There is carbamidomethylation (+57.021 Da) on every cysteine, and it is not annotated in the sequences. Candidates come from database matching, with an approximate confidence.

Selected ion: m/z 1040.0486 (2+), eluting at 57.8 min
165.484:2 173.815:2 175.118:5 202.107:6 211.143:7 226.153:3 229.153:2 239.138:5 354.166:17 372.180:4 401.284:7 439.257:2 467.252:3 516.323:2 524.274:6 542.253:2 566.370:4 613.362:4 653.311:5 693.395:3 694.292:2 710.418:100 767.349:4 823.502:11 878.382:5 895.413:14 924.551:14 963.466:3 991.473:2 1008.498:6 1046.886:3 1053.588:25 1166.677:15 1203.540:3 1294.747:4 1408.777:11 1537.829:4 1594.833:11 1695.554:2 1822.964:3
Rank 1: [+42.0106]-TLDLGENQLETLPPDLLR
Estimated probability: 0.99
PTMs: acetylation on the N-terminus
Formula: C91H151N23O32
Theoretical neutral mass: 2078.0896 Da
Intensity explained: 89%
Backbone bonds with an ion: 15 of 17
Species: Homo sapiens
Order not fixed by the main ion series: T1-L2
Peak assignments:
y1: 175.118
y3: 401.284
y4: 516.323
y5: 613.362
y6: 710.418
y7: 823.502
y8: 924.551
y9: 1053.588
y10: 1166.677
y11: 1294.747
y12: 1408.777
y13: 1537.829
y14: 1594.833
y16: 1822.964
b3: 372.180
y6-NH3: 693.395
b2-H2O: 239.138
b3-H2O: 354.166
b4-H2O: 467.252
b5-H2O: 524.274
b6-H2O: 653.311
b7-H2O: 767.349
b8-H2O: 895.413
b9-H2O: 1008.498
a2: 229.153
LP internal: 211.143
PDLL internal: 439.257

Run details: The sample derives from Homo sapiens. Digestion enzyme: trypsin. The fragmentation method was HCD.